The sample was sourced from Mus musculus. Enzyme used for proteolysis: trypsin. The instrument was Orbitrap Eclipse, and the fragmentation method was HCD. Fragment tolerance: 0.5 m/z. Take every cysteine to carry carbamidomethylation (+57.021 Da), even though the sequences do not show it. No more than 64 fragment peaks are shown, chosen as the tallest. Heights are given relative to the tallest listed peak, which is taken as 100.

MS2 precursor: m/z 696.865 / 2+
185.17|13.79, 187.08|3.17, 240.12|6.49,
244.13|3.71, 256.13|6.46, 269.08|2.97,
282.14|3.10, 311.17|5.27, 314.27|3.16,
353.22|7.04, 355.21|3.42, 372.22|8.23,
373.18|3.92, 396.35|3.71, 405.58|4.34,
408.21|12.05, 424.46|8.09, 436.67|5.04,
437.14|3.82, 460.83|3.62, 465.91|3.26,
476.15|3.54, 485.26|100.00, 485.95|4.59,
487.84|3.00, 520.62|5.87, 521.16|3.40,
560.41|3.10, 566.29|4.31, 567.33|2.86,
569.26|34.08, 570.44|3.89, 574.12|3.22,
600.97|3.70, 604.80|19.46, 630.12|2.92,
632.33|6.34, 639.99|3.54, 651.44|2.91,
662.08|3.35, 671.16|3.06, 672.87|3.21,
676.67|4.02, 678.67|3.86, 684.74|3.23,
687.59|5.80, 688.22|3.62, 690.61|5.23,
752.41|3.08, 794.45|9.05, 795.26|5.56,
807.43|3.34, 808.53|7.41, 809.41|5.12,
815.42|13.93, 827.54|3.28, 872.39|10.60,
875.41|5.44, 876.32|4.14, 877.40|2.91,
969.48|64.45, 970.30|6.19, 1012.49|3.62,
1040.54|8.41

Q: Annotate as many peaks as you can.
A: 185.17 -> b2, 256.13 -> b3, 311.17 -> y3-H2O, 353.22 -> b4, 396.35 -> a5, 408.21 -> y9^2+, 424.46 -> b5, 485.26 -> y11^2+, 569.26 -> y13^2+, 604.80 -> y14^2+, 815.42 -> y9, 872.39 -> y10, 969.48 -> y11, 970.30 -> y11 13C, 1040.54 -> y12

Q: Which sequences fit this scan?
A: {"LAAPAPGPGSGSTGPR": "99%"}

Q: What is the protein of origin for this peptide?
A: Protein phosphatase 1 regulatory subunit 14B (Ppp1r14b, Q62084), residues 12 to 27.

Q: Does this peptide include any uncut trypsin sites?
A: Count: 0.

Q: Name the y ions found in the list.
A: y9, y10, y11, y12, y13 and y14.